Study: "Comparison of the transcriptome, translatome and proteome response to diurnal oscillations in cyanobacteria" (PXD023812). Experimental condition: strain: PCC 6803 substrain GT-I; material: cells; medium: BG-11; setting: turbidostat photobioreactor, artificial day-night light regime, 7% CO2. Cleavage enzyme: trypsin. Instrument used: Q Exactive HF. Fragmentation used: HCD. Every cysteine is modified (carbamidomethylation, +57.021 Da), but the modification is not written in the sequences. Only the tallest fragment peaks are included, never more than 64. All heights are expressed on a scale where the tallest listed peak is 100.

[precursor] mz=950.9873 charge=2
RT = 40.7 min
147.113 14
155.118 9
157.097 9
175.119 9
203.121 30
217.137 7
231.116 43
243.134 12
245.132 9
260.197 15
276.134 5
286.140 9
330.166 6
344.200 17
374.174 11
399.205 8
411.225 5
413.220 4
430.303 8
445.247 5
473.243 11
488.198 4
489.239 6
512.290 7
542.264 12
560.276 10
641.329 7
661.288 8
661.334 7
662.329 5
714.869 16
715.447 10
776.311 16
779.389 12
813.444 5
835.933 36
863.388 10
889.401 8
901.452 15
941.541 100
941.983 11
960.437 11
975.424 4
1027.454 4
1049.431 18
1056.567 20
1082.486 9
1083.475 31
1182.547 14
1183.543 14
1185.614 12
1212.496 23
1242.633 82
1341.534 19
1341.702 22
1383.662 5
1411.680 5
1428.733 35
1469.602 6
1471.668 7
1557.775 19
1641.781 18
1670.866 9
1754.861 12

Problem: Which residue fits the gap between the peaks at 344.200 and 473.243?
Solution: Delta = 129.043; match: glutamate (E) (residue mass 129.043).

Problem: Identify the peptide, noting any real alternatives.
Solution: {"VMLESVGEDPEREGLLK": 0.99}

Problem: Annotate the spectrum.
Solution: 147.113 [y1], 260.197 [y2], 430.303 [y4], 715.447 [y6], 941.541 [y8], 1056.567 [y9], 1185.614 [y10], 1242.633 [y11], 1341.702 [y12], 1428.733 [y13], 714.869 [y13 2+], 1557.775 [y14], 779.389 [y14 2+], 1670.866 [y15], 835.933 [y15 2+], 901.452 [y16 2+], 231.116 [b2], 344.200 [b3], 473.243 [b4], 560.276 [b5], 960.437 [b9], 1471.668 [b13], 1641.781 [b15], 1754.861 [b16], 542.264 [b5-H2O], 641.329 [b6-H2O], 203.121 [a2], 445.247 [a4], 941.983 [precursor-H2O 2+], 217.137 [int(ML-CO)], 243.134 [int(LE)], 245.132 [int(ML)], 330.166 [int(LES)], 374.174 [int(MLE)]
Probably mixed in: GVEFQEYCIDGDNEAR (2+), giving 157.097 [b2], 175.119 [y1], 286.140 [b3], 489.239 [y4], 661.288 [y6], 889.401 [y8], 1049.431 [y9], 1212.496 [y10], 1341.534 [y11], 1469.602 [y12]